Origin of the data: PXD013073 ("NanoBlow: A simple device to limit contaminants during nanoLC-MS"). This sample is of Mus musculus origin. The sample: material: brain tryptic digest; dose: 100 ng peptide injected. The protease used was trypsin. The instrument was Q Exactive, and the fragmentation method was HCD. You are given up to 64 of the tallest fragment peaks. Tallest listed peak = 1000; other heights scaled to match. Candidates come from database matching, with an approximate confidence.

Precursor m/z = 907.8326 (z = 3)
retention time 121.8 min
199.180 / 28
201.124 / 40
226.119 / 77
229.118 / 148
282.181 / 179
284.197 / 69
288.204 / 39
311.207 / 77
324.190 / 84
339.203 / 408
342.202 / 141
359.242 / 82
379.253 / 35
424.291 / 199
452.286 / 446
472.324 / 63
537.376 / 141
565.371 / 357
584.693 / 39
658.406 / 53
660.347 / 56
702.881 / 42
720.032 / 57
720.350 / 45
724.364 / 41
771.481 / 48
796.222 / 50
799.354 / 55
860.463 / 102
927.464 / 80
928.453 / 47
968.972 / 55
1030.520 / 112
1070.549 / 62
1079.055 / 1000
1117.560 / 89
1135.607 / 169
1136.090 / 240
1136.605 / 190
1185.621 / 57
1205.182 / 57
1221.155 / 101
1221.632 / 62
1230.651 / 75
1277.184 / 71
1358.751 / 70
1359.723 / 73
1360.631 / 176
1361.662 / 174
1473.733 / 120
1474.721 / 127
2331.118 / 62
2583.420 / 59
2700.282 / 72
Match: PALGILPPENFVDKLQESLMSVAPR
Confidence: fairly confident
Modified residues: none; Theoretical neutral mass: 2720.4571 Da; Mass error: +6.9 ppm; Bonds covered: 11 of 24; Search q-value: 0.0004; Protein match: 4-aminobutyrate aminotransferase, mitochondrial (Abat, P61922); Organism: Mus musculus; Precursor neutral mass: 2720.476 Da; Residues whose order the peaks leave open: P1-A2, P8-D13, Q16-E17, S18-L19, M20-R25
Assigned peaks: 660.35 -> y6, 860.46 -> y8, 1117.56 -> y10, 1230.65 -> y11, 1358.75 -> y12, 1030.52 -> y18(2+), 1079.06 -> y19(2+), 1135.61 -> y20(2+), 1277.18 -> y23(2+), 282.18 -> b3, 339.20 -> b4, 452.29 -> b5, 565.37 -> b6, 1070.55 -> y19-NH3(2+), 311.21 -> a4, 424.29 -> a5, 537.38 -> a6, 201.12 -> internal SL, 284.20 -> internal LGI